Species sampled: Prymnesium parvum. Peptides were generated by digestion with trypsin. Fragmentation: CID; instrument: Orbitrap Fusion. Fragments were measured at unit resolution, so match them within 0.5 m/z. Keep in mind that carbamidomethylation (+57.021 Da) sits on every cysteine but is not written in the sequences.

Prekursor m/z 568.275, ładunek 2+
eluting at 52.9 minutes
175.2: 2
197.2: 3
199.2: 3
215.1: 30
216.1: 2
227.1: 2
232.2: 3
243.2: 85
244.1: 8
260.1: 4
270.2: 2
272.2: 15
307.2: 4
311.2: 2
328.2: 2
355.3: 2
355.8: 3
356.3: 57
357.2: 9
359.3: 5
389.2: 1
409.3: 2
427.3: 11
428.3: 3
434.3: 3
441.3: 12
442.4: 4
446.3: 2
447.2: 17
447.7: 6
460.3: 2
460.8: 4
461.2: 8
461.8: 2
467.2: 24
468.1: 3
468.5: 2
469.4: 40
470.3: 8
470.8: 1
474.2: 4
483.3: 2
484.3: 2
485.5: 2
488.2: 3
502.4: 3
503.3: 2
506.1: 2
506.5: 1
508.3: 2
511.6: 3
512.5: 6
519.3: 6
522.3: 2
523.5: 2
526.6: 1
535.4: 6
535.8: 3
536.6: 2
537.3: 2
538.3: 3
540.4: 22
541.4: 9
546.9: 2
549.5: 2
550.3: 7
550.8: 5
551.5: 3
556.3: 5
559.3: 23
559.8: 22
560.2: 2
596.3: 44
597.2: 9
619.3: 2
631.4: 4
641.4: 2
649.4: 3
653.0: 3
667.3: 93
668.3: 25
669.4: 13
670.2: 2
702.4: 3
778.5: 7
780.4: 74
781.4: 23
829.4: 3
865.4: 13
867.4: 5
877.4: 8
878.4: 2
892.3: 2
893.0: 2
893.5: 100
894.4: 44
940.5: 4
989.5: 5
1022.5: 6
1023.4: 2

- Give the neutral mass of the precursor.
  Mass (neutral) 1134.535 Da, computed as (m/z − 1.00728) × 2.

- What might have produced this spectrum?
  IEIIAECCK (prob. 99%)

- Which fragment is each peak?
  {"215.1": "a2", "243.2": "b2", "307.2": "y2", "356.3": "b3", "357.2": "b3 isotope", "441.3": "a4", "447.2": "y7++", "467.2": "y3", "468.1": "y3 isotope", "469.4": "b4", "470.3": "b4 isotope", "540.4": "b5", "541.4": "b5 isotope", "559.3": "parent-H2O++", "596.3": "y4", "597.2": "y4 isotope", "649.4": "y5-H2O", "667.3": "y5", "668.3": "y5 isotope", "780.4": "y6", "781.4": "y6 isotope", "829.4": "b7", "893.5": "y7", "894.4": "y7 isotope", "989.5": "b8", "1022.5": "y8", "1023.4": "y8 isotope"}